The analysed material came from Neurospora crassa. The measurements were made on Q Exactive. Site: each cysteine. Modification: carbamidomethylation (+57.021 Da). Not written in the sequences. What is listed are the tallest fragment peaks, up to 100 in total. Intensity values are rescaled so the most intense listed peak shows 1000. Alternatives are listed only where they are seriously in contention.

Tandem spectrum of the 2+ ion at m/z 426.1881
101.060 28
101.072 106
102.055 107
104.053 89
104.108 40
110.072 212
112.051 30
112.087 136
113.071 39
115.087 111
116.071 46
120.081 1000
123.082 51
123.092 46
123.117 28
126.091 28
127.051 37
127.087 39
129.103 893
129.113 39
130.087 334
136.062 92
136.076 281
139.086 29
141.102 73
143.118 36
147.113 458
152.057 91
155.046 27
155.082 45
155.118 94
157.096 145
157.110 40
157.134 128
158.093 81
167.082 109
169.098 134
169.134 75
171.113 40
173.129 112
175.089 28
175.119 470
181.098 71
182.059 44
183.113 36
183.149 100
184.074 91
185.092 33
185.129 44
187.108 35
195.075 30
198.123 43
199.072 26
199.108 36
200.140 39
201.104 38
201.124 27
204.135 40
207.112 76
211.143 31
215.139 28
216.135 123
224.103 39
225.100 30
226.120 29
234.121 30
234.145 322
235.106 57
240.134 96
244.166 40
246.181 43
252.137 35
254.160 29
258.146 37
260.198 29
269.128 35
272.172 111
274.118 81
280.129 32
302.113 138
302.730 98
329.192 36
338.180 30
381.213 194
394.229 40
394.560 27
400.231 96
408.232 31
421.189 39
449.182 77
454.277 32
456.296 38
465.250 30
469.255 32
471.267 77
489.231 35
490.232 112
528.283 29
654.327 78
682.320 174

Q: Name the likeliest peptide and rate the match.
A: VS[Phospho]GFFSK (confidence 0.99)

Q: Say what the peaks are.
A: 120.081 is imm F | 129.103 is y1-H2O | 130.087 is y1-NH3 | 147.113 is y1 | 169.098 is b2-H3PO4 | 216.135 is y2-H2O | 226.120 is b3-H3PO4 | 234.145 is y2 | 381.213 is y3 | 528.283 is y4 | 654.327 is y6-H3PO4